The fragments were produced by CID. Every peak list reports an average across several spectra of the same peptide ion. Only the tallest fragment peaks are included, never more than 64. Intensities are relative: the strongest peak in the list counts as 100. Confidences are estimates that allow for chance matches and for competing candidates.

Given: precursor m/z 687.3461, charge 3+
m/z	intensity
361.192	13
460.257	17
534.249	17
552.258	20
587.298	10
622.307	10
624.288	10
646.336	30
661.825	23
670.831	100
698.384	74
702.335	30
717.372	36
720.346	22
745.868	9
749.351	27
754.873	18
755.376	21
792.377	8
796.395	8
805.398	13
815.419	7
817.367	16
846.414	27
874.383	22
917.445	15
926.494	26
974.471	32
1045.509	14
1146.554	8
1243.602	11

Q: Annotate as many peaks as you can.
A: 361.192 = y2 | 460.257 = y3 | 534.249 = b5-H2O | 552.258 = b5 | 622.307 = y11^2 | 646.336 = y4 | 661.825 = y12-H2O^2 | 670.831 = y12^2 | 702.335 = b7-H2O | 717.372 = y5 | 720.346 = b7 | 745.868 = y14-H2O^2 | 754.873 = y14^2 | 755.376 = y14^2+i | 796.395 = y15-H2O^2 | 805.398 = y15^2 | 846.414 = y6 | 917.445 = y7 | 974.471 = y8 | 1045.509 = y9 | 1146.554 = y10 | 1243.602 = y11

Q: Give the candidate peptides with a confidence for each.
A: STVYTPAPPTAGAEAWVWR, probability 99%

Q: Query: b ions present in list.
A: b5 and b7.

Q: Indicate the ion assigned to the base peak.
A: The peak at m/z 670.831 is y12^2: the last 12 residues (PPTAGAEAWVWR), charge 2+.